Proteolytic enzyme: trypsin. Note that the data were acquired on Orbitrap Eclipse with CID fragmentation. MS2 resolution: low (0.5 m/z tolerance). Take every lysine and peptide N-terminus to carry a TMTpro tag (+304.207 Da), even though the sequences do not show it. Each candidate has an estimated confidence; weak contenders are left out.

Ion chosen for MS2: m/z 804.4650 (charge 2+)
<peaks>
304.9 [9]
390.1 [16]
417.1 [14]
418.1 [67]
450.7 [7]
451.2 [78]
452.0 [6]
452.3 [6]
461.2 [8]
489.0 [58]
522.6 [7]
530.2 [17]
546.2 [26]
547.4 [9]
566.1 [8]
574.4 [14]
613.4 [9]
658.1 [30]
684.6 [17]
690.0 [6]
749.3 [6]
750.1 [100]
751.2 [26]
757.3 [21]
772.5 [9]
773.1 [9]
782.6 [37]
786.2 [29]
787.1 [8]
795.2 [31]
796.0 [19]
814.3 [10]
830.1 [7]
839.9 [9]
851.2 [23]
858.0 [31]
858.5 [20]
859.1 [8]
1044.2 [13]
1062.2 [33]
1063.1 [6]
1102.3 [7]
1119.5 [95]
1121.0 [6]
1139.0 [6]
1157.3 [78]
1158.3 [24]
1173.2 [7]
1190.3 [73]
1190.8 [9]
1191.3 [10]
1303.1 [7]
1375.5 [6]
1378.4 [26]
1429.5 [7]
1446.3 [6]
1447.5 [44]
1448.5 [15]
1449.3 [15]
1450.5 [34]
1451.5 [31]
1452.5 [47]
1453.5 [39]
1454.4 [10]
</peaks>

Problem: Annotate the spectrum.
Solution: 451.2 y1 +K, 566.1 y2 +D, 750.1 y4 +PS, 851.2 y5 +T, 1062.2 y7 +PN, 1119.5 y8 +G, 1190.3 y9 +A, 418.1 b1 +L, 489.0 b2 +A, 546.2 b3 +G, 757.3 b5 +PN, 858.0 b6 +T, 1157.3 b9 +PSD, 417.1 y5-H2O++, 522.6 y7-H2O++, 1102.3 y8-NH3, 1173.2 y9-NH3, 390.1 a1, 461.2 a2, 830.1 a6, 795.2 precursor-H2O++, 751.2 y4 isotope, 1063.1 y7 isotope, 1158.3 b9 isotope

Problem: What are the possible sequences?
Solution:
1) LAGPNTPSDK (confidence 99%)

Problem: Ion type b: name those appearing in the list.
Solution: b1, b2, b3, b5, b6 and b9.

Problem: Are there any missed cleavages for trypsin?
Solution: No missed cleavages.